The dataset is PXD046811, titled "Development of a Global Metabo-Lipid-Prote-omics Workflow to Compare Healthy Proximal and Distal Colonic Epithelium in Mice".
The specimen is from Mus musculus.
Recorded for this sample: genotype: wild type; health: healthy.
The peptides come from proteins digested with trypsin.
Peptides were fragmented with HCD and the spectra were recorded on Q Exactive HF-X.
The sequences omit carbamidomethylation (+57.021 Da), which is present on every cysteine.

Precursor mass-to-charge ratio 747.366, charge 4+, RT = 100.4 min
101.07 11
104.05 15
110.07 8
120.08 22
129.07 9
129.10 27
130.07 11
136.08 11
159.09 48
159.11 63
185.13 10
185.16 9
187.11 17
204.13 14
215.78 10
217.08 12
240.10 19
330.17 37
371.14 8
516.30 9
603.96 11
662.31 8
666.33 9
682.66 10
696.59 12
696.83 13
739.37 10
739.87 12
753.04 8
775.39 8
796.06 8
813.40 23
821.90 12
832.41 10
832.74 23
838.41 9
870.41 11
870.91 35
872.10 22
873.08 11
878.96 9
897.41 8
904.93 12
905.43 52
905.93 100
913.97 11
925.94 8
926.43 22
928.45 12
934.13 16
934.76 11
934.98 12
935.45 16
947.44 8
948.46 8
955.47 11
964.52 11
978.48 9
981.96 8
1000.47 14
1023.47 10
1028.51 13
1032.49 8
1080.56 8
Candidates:
  SVWTQESICHLIETNIKDQEELEGK	0.90
Calculated monoisotopic mass: 2985.4390 Da; Protein's organism: Mus musculus; Order not fixed by the main ion series: S1-V2, Q5-I8, C9-K17, Q19-E23, G24-K25
Assignments:
ion	m/z
imm(Q)	101.07
imm(H)	110.07
y1-H2O	129.10
imm(W)	159.09
a2	159.11
b2	187.11
y2	204.13
int(ESI)	330.17
b11-H2O(2+)	662.31
y7	832.41
y21(3+)	838.41
y22(3+)	872.10
b23(3+)	928.45
y23(3+)	934.13
y8	947.44
y17(2+)	1028.51